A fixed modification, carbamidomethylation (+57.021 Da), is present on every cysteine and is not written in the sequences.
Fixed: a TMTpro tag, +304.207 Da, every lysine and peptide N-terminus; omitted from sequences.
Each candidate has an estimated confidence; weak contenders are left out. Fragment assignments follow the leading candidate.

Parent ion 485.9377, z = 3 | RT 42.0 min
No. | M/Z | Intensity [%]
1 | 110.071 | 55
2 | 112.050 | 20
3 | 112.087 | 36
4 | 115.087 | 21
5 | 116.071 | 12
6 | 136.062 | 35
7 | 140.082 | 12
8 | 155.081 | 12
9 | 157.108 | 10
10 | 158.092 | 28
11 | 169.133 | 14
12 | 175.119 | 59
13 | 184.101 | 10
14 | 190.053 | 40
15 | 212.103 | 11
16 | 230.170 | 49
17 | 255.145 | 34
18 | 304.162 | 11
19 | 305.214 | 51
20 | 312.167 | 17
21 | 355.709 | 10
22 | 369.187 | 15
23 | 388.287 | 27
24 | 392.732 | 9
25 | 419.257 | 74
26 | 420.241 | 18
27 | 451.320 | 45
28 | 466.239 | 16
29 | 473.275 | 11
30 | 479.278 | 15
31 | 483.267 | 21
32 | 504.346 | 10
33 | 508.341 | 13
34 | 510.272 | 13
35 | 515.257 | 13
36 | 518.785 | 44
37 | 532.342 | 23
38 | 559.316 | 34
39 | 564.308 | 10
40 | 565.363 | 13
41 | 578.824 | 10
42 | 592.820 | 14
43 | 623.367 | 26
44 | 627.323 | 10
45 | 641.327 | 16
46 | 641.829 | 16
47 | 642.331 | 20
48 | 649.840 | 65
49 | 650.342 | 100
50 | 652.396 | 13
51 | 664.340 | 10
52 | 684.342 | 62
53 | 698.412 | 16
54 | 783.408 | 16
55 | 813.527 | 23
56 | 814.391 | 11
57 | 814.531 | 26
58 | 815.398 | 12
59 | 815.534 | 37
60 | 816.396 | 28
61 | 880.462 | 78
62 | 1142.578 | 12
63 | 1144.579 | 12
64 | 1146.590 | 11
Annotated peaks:
ion	m/z
y1	175.119
y5	483.267
y7	627.323
y8	684.342
y9	783.408
y10	880.462
y11 2+	518.785
b1	420.241
b9 2+	564.308
b10 2+	592.820
y1-H2O	157.108
y1-NH3	158.092
y2-NH3	255.145
y3-NH3	312.167
y4-NH3	369.187
y5-NH3	466.239
y11-NH3 2+	510.272
b2-NH3	559.316
internal PGG	212.103
immonium R-NH3	112.087
whole tag	305.214
Candidates, best first:
1. DRPVGGSPGGPR (prob. 0.99)
PTMs: only the fixed ones
Monoisotopic mass: 1454.7915 Da
Precursor mass error: -0.1 ppm
Bonds covered: 9 of 11
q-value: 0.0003
Measured neutral mass: 1454.791 Da
Residues the ladder does not order: G6-S7, P8-G9

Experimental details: Organism(s): Homo sapiens. The protein sample was treated with trypsin for digestion. Note that the data were acquired on Orbitrap Exploris 480 with HCD fragmentation.